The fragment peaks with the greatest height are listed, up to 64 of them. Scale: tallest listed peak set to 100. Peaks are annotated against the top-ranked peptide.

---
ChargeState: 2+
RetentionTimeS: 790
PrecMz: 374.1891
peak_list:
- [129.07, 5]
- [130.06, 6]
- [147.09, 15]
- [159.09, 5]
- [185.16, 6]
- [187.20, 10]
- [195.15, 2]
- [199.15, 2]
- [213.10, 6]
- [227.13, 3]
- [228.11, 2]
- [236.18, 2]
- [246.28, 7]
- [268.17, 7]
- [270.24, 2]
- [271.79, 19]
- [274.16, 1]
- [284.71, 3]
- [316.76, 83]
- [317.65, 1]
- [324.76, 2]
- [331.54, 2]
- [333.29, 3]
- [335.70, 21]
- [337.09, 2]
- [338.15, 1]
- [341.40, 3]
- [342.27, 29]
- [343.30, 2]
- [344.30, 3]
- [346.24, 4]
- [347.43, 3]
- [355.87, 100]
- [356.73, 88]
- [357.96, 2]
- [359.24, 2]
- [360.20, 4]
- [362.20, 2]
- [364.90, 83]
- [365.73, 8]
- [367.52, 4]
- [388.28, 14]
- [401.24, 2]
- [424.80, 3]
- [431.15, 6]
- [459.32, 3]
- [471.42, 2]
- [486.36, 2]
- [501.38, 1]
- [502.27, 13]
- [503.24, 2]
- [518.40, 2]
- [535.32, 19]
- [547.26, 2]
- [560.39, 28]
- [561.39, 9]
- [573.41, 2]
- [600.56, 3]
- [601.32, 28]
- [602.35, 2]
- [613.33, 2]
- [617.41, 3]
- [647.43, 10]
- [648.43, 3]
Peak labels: 130.06 (y1-NH3), 147.09 (y1), 185.16 (a2), 213.10 (b2), 246.28 (y2), 268.17 (y5(2+)), 316.76 (y6(2+)), 342.27 (b3-H2O), 360.20 (b3), 364.90 (p-H2O(2+)), 388.28 (y4), 431.15 (b4), 502.27 (b5), 503.24 (b5 iso1), 535.32 (y5), 601.32 (b6), 602.35 (b6 iso1)
Plausible peptides:
* DPM(+15.99)AAVK 0.99
Mods: oxidation on M3; Calculated monoisotopic mass: 746.3633 Da; Precursor mass error: +0.5 ppm; Bond coverage: 6 of 6; Taxon: Clostridioides difficile; Observed mass: 746.364 Da

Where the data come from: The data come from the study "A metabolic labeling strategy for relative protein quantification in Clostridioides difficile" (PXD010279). The origin of the sample is Clostridioides difficile 630. Recorded for this sample: strain: 630Δerm; material: cells; extract: cytosolic protein fraction; medium: brain heart infusion (BHI) complex medium; time: late exponential phase; internal standard: 15N-labelled cells grown on 15N-CDCM. Proteins were digested with trypsin. MS/MS on LTQ Orbitrap Velos, fragmentation by CID. Fragment masses are of low resolution, good to about 0.5 m/z.